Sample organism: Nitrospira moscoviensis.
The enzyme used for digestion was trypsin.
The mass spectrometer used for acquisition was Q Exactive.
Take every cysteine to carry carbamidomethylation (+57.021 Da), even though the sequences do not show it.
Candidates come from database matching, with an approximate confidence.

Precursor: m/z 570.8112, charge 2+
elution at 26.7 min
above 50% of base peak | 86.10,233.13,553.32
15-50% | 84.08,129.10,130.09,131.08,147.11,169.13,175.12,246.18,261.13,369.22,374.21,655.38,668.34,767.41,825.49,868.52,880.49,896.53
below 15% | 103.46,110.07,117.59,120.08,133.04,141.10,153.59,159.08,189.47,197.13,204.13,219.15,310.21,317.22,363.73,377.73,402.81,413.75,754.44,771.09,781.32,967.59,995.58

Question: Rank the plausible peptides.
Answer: {"M[Oxidation]ILVDHQIR": "confident"}

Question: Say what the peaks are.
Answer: 86.10: Imm-L/I; 110.07: Imm-H; 175.12: y1; 197.13: b2-CH4SO; 233.13: a2; 261.13: b2; 310.21: b3-CH4SO; 374.21: b3; 553.32: y4; 668.34: y5; 767.41: y6; 880.49: y7
Apparently also in the isolation window: LRGTLNVAAVK/2 at m/z 571.35, with 147.11: y1; 246.18: y2; 317.22: y3; 655.38: b6; 825.49: b8; 896.53: b9